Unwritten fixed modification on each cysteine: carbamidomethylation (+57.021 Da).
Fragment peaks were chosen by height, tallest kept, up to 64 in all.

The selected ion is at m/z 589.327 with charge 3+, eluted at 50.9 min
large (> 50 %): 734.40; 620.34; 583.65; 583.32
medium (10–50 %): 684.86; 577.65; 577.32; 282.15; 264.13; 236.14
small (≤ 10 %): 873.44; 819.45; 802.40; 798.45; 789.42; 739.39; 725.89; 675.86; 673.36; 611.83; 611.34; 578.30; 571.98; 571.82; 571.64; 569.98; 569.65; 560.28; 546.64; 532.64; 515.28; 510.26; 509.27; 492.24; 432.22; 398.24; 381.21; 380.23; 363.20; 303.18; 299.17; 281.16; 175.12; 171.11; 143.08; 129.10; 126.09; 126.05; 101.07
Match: [+42.0106]-QKVEPLRAELQEGAR, probability 0.99
Modifications: acetylation on the N-terminus
Calculated mass: 1764.9482 Da
Backbone bonds with an ion: 12 of 14
Protein: Apolipoprotein A-I (APOA1, P02647)
Position in protein: 141-155
Neutral mass: 1764.959 Da
Order not shown by the fragments: A8-E9, G13-A14
Annotation: 583.65 parent-NH3+++; 734.40 y13++; 583.32 parent-H2O+++; 620.34 y11++; 684.86 y12++; 282.15 b2-NH3; 281.16 b2-H2O; 381.21 b3-NH3; 675.86 y12-H2O++; 798.45 y14++; 303.18 y3; 510.26 b4-NH3; 611.83 y11-NH3++; 673.36 y6; 532.64 y14+++; 560.28 y5; 873.44 y8; 175.12 y1; 101.07 imm Q; 398.24 b3; 432.22 y4; 725.89 y13-NH3++; 299.17 b2; 380.23 b3-H2O; 571.82 y10++; 515.28 y9++; 509.27 b4-H2O; 143.08 a1; 611.34 y11-H2O++

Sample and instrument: Species: Homo sapiens. Digested with trypsin. The experiment used HCD for fragmentation.